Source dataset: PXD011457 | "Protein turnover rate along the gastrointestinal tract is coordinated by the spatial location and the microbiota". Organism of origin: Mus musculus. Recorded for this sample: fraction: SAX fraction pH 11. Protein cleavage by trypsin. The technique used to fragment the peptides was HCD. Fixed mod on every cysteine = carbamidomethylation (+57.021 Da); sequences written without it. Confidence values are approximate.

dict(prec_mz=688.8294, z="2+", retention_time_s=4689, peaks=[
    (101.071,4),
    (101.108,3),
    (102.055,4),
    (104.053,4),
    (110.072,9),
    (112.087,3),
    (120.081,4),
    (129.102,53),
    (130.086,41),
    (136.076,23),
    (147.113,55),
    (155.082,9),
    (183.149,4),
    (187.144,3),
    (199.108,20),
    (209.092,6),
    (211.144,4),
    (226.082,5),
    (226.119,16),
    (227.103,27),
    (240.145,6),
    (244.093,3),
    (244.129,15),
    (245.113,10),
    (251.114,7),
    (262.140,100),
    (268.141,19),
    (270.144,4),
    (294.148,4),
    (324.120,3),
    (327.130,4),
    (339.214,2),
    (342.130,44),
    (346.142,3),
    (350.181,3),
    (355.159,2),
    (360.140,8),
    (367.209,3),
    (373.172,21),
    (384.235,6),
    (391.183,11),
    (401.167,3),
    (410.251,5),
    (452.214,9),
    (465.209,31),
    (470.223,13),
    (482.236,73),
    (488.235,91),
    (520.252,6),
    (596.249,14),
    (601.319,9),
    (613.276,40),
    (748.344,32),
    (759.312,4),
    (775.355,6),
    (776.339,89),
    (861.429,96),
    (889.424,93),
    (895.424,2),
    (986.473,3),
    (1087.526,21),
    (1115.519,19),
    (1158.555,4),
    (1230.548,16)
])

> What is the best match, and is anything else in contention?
{"(-17.03)-QRVDMYLPEDK": "99%"}

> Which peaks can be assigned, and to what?
101.071 Q immonium | 101.108 K immonium | 102.055 E immonium | 104.053 M immonium | 112.087 R-NH3 immonium | 129.102 y1-H2O | 130.086 y1-NH3 | 136.076 Y immonium | 147.113 y1 | 183.149 int. LP-CO | 199.108 int. PE-CO | 209.092 int. PE-H2O | 211.144 int. LP | 227.103 int. PE | 240.145 a2 | 244.129 y2-H2O | 245.113 y2-NH3 | 251.114 b2-NH3 | 262.140 y2 | 268.141 b2 | 324.120 int. PED-H2O | 339.214 a3 | 342.130 int. PED | 346.142 int. VDM | 350.181 b3-NH3 | 367.209 b3 | 373.172 y3-H2O | 391.183 y3 | 465.209 b4-NH3 | 470.223 y4-H2O | 482.236 b4 | 488.235 y4 | 596.249 b5-NH3 | 601.319 y5 | 613.276 b5 | 748.344 a6 | 759.312 b6-NH3 | 776.339 b6 | 861.429 a7 | 889.424 b7 | 895.424 y7 | 986.473 b8 | 1087.526 a9 | 1115.519 b9 | 1230.548 b10

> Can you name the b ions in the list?
b2, b3, b4, b5, b6, b7, b8, b9 and b10.

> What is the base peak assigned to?
You are looking at y2 at m/z 262.140, which corresponds to the last 2 residues (DK), charge 1+.

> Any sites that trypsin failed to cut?
No cut occurred after R2, so the count is 1.

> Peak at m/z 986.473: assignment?
The peak at m/z 986.473 belongs to b8, i.e. the first 8 residues (QRVDMYLP), charge 1+.